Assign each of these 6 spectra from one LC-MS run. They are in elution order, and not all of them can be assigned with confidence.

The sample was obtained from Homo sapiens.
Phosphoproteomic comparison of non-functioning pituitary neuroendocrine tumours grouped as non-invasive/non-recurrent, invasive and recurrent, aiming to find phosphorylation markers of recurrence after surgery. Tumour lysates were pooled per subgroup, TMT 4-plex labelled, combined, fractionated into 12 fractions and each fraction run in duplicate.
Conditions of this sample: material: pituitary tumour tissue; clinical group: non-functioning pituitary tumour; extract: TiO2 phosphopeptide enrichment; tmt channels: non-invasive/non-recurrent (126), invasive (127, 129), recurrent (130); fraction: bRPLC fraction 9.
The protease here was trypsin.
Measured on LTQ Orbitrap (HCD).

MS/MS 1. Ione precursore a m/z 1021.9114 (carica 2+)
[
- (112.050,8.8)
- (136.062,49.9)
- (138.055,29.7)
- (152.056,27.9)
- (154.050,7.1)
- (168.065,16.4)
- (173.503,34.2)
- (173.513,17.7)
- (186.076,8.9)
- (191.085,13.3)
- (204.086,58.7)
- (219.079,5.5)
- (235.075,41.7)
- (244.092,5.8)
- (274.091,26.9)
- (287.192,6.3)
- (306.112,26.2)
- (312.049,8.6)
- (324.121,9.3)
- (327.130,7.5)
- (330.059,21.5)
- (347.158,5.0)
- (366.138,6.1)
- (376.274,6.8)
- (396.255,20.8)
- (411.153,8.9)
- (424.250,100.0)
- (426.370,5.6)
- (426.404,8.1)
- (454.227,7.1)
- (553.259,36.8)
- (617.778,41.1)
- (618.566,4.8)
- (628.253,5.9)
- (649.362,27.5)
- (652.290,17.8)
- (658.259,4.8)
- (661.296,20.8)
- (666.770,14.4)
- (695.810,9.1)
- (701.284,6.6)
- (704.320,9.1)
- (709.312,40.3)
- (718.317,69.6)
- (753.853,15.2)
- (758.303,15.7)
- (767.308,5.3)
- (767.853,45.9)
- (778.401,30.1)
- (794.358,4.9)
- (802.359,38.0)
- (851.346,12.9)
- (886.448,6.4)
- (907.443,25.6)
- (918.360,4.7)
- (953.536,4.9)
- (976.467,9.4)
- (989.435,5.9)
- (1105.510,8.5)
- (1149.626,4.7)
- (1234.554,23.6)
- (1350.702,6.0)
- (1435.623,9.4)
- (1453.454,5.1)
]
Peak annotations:
- 424.250: b2
- 718.317: b11-H3PO4^2
- 767.853: b12-H3PO4^2
- 235.075: int. SM(ox)
- 617.778: b9-H3PO4^2
- 553.259: b8-H3PO4^2
- 778.401: b5
- 649.362: b4
- 306.112: y3-H2O
- 907.443: b6
- 1234.554: b9-H3PO4
- 396.255: a2
- 661.296: b10-H3PO4^2
- 758.303: b11-H2O^2
- 666.770: b9^2
- 191.085: int. M(ox)A-CO
- 851.346: b13-H2O^2
- 1435.623: b11-H3PO4
- 976.467: b7-H3PO4
- 324.121: y3
- 411.153: y4
- 1105.510: b8-H3PO4
- 701.284: b10-H2O^2
- 287.192: b1
- 219.079: int. M(ox)A
- 767.308: b11^2
- 347.158: y4-CH4SO
- 658.259: b9-NH3^2
Proposed peptides:
- (tmt)-GHPQEES(ph)EESNVSM(ox)AS, confident

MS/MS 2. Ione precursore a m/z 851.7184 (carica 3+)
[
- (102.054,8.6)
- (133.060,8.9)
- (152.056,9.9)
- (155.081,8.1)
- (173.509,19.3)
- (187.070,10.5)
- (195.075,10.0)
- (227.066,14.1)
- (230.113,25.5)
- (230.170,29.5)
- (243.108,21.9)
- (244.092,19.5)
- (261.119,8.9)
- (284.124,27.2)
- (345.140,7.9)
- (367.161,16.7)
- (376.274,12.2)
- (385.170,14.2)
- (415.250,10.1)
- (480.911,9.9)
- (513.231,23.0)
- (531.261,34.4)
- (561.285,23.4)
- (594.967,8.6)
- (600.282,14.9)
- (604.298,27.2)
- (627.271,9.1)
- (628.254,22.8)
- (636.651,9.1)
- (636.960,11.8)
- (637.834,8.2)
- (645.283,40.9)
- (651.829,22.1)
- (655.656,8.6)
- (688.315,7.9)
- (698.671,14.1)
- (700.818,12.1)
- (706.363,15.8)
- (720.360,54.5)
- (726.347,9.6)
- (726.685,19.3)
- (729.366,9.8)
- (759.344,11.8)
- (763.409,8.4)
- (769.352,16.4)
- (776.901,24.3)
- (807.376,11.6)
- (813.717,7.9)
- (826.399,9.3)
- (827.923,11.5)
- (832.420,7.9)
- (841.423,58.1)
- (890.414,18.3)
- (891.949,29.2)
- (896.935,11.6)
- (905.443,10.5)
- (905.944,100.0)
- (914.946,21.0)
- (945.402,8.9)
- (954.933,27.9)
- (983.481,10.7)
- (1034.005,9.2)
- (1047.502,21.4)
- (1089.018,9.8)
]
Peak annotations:
- 905.944: b12-H3PO4^2
- 841.423: b11-H3PO4^2
- 720.360: b9-H3PO4^2
- 645.283: y6
- 531.261: b3
- 230.170: tag ion
- 954.933: b12^2
- 284.124: int. EPG
- 230.113: int. TQ
- 776.901: b10-H3PO4^2
- 513.231: int. PGETQ
- 628.254: y6-NH3
- 651.829: b8-H3PO4^2
- 243.108: y2-H2O
- 1047.502: b15-H3PO4^2
- 244.092: y2-NH3
- 890.414: b11^2
- 769.352: b9^2
- 600.282: b4-H3PO4
- 385.170: int. PGET
- 700.818: b8^2
- 187.070: int. GE
- 627.271: y6-H2O
- 261.119: y2
- 133.060: y1
- 945.402: b7-H3PO4
- 102.054: immonium E
- 155.081: int. PG
- 345.140: y3-NH3
Proposed peptides:
- (tmt)-GEDS(ph)SEEK(tmt)HLEEPGETQN, leaning
- (tmt)-GEDSS(ph)EEK(tmt)HLEEPGETQN, doubtful
Same sequence; the site is what is uncertain.

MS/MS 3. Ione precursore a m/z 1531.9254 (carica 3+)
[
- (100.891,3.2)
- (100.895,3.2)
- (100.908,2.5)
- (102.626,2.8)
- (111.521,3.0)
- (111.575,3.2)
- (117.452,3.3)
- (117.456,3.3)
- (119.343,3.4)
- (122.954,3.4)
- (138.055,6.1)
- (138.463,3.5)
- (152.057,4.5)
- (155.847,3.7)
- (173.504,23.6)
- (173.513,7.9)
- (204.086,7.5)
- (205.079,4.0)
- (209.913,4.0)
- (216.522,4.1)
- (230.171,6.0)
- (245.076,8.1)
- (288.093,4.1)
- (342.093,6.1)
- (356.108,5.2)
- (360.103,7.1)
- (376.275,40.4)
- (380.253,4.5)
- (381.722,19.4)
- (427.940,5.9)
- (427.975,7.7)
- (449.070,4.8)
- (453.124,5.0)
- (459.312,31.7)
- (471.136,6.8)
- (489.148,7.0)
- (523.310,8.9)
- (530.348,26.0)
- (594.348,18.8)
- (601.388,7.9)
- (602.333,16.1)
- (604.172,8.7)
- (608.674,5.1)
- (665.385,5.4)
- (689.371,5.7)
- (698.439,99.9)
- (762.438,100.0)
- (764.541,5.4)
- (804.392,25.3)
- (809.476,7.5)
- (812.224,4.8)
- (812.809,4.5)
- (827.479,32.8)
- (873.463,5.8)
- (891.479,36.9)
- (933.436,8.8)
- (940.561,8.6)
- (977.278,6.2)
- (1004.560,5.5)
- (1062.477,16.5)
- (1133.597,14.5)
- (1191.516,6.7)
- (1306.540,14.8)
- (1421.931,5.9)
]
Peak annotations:
- 762.438: y5
- 698.439: y5-CH4SO
- 376.275: y1
- 891.479: y6
- 827.479: y6-CH4SO
- 459.312: a2
- 530.348: y3-CH4SO
- 804.392: b5
- 381.722: y5^2
- 594.348: y3
- 1062.477: b7
- 602.333: b3
- 1306.540: b9
- 1133.597: y8
- 523.310: y2
- 933.436: b6
- 940.561: y7-CH4SO
- 245.076: int. ED
- 601.388: y4-CH4SO
- 360.103: int. EDD
- 489.148: int. EEDD
- 1191.516: b8
- 342.093: int. EDD-H2O
- 230.171: tag ion
- 873.463: y6-H2O
- 689.371: b4
- 1004.560: y7
- 665.385: y4
Proposed peptides:
- K(tmt)EDSDEEEDDDSEEDEEDDEDEDEDEDEIEPAAM(ox)K(tmt), fairly confident

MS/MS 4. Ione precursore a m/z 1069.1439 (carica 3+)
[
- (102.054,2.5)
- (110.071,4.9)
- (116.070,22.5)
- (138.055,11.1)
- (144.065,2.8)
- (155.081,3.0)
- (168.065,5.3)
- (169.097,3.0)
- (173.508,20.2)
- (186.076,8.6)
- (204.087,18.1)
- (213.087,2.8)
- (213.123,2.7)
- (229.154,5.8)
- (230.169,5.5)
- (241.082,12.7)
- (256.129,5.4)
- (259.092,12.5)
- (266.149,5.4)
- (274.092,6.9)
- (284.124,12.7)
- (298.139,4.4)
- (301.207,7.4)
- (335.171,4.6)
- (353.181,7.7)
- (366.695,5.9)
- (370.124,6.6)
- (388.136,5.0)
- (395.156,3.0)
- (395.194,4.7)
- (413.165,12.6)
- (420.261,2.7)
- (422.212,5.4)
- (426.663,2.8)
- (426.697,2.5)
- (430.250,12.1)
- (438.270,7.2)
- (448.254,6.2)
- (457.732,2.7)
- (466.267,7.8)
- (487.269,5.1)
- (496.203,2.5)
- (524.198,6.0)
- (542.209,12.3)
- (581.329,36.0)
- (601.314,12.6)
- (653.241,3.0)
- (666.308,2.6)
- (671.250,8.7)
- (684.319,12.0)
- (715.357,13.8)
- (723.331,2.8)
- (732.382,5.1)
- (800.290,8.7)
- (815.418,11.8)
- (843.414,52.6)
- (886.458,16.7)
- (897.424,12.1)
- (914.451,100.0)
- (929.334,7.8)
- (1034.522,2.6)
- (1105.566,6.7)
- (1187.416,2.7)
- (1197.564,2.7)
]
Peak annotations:
- 914.451: b7
- 843.414: b6
- 581.329: y6
- 116.070: y1
- 886.458: a7
- 715.357: b5
- 284.124: int. PGE
- 241.082: int. EE-H2O
- 601.314: b4
- 413.165: int. PGEE
- 259.092: int. EE
- 542.209: int. PGEEE
- 897.424: b7-NH3
- 430.250: b2
- 815.418: a6
- 671.250: int. PGEEEE
- 466.267: y5-H2O
- 353.181: int. PPAS
- 301.207: b1
- 1105.566: y11
- 370.124: int. EEE-H2O
- 229.154: y2
- 230.169: tag ion
- 256.129: int. PAS
- 266.149: int. PPA
- 487.269: b3
- 388.136: int. EEE
- 110.071: immonium H
- 155.081: int. PG
- 169.097: int. AP
- 1197.564: b10
- 1034.522: y10
- 102.054: immonium E
Proposed peptides:
- (tmt)-AEGNNQAPGEEEEEEEEATNTHPPASLP, fairly confident

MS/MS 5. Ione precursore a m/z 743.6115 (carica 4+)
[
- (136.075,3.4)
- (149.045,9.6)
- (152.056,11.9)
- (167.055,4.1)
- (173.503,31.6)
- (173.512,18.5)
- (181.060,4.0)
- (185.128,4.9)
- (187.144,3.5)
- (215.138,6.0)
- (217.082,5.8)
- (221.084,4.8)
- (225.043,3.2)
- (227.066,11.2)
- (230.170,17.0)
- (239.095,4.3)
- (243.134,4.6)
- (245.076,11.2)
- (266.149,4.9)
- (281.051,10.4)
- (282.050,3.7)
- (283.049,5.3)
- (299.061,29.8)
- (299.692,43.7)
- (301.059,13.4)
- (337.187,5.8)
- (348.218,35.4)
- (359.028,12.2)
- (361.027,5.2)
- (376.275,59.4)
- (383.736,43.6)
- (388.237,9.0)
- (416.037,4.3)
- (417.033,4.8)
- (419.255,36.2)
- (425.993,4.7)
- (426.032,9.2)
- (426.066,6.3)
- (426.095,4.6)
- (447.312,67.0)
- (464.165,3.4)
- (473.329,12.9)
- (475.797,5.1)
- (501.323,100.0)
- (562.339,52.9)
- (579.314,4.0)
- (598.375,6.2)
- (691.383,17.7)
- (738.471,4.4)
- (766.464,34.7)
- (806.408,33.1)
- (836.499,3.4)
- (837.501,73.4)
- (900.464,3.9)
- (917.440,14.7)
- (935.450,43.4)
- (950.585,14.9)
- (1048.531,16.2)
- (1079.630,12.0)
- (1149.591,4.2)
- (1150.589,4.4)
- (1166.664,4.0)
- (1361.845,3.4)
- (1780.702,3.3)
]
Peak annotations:
- 501.323: b3
- 837.501: b7
- 447.312: y2
- 376.275: y1
- 562.339: y3
- 935.450: y6
- 766.464: b6
- 806.408: y5
- 691.383: y4
- 230.170: tag ion
- 1048.531: y7
- 950.585: b8
- 917.440: y6-H2O
- 473.329: a3
- 1079.630: b9
- 227.066: int. ED-H2O
- 245.076: int. ED
- 388.237: b2
- 598.375: b4
- 215.138: int. TL
- 337.187: y4-H2O^2
- 217.082: int. ES
- 185.128: int. AL
- 266.149: int. PPA
- 243.134: int. LE
- 738.471: a6
- 1150.589: y8 M+1
- 1149.591: y8
- 1166.664: b10
- 579.314: int. PPAALE
- 187.144: int. TL-CO
Proposed peptides:
- (tmt)-GTLPPAALESSDS(ph)ANTTIEDEDAK(tmt) at M+1, tentative
- (tmt)-GTLPPAALESS(ph)DSANTTIEDEDAK(tmt) at M+1, tentative
- (tmt)-GTLPPAALESSDSANT(ph)TIEDEDAK(tmt) at M+1, doubtful
Same sequence; the site is what is uncertain.

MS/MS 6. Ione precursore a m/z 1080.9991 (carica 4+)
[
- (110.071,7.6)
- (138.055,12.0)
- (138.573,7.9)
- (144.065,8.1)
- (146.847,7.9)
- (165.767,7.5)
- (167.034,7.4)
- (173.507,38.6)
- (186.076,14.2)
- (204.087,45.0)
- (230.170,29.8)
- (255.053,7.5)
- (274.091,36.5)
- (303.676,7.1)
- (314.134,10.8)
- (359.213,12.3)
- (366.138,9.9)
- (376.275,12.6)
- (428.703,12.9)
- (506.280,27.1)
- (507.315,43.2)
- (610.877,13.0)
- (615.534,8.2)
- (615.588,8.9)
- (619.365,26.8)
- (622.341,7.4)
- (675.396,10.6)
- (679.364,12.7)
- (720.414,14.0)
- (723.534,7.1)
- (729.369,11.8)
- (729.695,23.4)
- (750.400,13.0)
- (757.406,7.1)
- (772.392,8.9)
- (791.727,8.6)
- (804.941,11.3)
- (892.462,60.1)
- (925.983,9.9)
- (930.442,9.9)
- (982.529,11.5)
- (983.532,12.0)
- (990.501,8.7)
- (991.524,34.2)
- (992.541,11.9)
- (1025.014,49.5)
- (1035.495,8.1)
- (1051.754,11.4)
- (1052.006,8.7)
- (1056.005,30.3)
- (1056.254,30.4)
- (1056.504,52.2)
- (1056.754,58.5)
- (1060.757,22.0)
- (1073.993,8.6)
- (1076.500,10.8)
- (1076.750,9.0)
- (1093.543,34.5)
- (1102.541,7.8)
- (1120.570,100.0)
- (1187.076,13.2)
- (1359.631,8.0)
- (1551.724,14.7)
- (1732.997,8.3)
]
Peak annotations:
- 1120.570: b8
- 892.462: b6
- 1056.754: prec-H3PO4^4 M+3
- 1056.504: prec-H3PO4^4 M+2
- 1025.014: y14-H3PO4^2
- 507.315: y2
- 1093.543: y15-H3PO4^2
- 991.524: b7
- 1056.254: prec-H3PO4^4 M+1
- 1056.005: prec-H3PO4^4
- 230.170: tag ion
- 506.280: b2
- 619.365: b3
- 720.414: b4
- 610.877: y7^2
- 750.400: y5
- 679.364: y4
- 376.275: y1
- 359.213: b1
- 314.134: int. PTD
- 675.396: y8^2
- 925.983: y12^2
- 990.501: y13^2
- 1073.993: y14^2
- 110.071: immonium H
- 622.341: y3
Proposed peptides:
- (tmt)-EFITGDVEPTDAESEWHS(ph)ENEEEEK(tmt)LAGDMK(tmt) at M+2, fairly confident